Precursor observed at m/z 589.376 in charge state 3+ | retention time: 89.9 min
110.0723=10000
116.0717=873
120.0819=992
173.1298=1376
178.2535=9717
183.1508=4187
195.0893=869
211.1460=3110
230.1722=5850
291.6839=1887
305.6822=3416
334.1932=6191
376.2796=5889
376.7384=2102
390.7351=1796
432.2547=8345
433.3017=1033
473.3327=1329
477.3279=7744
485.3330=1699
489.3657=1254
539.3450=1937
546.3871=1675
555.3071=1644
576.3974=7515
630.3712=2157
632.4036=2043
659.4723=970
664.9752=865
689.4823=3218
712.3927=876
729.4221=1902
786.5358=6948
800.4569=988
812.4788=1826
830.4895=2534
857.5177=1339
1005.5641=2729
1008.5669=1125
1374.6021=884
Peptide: (tmt)-QVH(ox)GLTVPLVTK(tmt), probability 70% or none of these, probability 30%
Assignments: 110.0723: imm. H, 432.2547: b6-H2O^2, 477.3279: y2, 576.3974: y3, 786.5358: y5, 334.1932: b4^2, 376.2796: y1, 230.1722: intact tag, 183.1508: int PL-CO, 305.6822: b3^2, 689.4823: y4, 211.1460: int PL, 390.7351: b5^2

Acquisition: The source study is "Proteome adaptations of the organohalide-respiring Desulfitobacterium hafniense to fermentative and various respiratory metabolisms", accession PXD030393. This one is from Desulfitobacterium hafniense DCB-2. Experimental condition: strain: DCB-2; material: cells; extract: OFF-Gel peptide fraction; fraction: 09. The peptides come from proteins digested with trypsin. MS instrument: Orbitrap Fusion Lumos | fragmentation: HCD.